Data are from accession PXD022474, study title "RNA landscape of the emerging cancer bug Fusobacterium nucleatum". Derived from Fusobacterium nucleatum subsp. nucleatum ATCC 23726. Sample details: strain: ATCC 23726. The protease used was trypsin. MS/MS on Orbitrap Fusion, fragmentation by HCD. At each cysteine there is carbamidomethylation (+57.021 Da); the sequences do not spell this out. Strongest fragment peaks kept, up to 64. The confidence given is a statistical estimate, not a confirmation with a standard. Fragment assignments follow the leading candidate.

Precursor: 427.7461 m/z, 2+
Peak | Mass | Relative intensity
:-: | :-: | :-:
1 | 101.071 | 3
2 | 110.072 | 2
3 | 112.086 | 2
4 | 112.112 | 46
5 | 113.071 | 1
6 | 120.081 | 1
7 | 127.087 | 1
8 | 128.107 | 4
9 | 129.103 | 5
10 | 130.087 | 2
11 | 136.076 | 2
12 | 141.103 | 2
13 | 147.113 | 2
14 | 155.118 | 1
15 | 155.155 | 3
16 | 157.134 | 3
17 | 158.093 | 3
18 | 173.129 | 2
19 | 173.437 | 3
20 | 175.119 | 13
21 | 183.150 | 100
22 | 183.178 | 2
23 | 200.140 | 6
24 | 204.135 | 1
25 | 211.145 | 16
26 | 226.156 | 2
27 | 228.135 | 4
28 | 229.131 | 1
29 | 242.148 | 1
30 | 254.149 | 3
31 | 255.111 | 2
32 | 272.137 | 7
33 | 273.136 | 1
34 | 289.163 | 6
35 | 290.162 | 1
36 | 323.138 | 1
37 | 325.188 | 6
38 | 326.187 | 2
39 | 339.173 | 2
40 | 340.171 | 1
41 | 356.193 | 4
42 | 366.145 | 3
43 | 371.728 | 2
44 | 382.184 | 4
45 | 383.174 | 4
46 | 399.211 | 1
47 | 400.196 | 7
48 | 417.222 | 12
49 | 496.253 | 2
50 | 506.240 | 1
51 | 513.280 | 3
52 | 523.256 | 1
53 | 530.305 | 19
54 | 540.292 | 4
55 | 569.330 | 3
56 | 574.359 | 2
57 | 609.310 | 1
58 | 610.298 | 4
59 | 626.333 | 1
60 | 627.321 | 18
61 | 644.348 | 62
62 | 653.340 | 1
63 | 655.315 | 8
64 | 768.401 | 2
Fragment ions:
* 175.119 = y1
* 289.163 = y2
* 417.222 = y3
* 530.305 = y4
* 644.348 = y5
* 211.145 = b2
* 325.188 = b3
* 158.093 = y1-NH3
* 272.137 = y2-NH3
* 399.211 = y3-H2O
* 400.196 = y3-NH3
* 513.280 = y4-NH3
* 627.321 = y5-NH3
* 183.150 = a2
* 200.140 = int. LN-CO
* 228.135 = int. LN
* 242.148 = int. LQ
* 356.193 = int. NLQ
* 101.071 = Q immonium
* 112.086 = R-NH3 immonium
Sequence: (+26.02)-ALNLQNR [85%]; anything else [15%]
Calculated mass: 853.4770 Da
Precursor error: +0.8 ppm
Intensity explained: 68%
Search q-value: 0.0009
Taxon: Fusobacterium nucleatum
Measured neutral mass: 853.478 Da